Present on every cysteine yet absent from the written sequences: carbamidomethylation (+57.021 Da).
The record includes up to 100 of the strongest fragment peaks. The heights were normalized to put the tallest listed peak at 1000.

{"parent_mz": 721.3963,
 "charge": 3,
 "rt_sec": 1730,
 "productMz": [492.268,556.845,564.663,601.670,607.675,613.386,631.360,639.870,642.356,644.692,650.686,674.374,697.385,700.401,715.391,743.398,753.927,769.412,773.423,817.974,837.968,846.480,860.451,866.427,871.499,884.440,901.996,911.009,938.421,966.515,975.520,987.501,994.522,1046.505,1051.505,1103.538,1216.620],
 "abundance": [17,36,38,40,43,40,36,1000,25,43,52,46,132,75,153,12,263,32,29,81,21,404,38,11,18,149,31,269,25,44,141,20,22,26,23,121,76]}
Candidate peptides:
- (fo)-LAEEGKLDPVVGRQPQIER: likely
Observed mass: 2161.167 Da
Matched peaks: 639.870 (y11++), 846.480 (y15++), 911.009 (y16++), 753.927 (y13++), 715.391 (parent-H2O+++), 884.440 (b8+), 975.520 (y17++), 697.385 (y12++), 817.974 (y14++), 650.686 (y17+++), 966.515 (y8-NH3+), 607.675 (y16+++), 631.360 (y11-NH3++), 769.412 (b7+), 901.996 (y16-H2O++), 642.356 (y5+), 994.522 (b18++), 837.968 (y15-NH3++), 492.268 (y8++), 866.427 (b8-H2O+)

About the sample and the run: Sample: Arabidopsis thaliana. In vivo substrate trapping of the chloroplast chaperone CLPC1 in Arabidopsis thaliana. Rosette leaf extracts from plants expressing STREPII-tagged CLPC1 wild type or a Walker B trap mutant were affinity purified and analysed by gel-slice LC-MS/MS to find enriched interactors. Recorded for this sample: material: rosette leaf, StrepTactin affinity eluate. Digestion enzyme: trypsin. Tandem mass spectra were obtained on Q Exactive.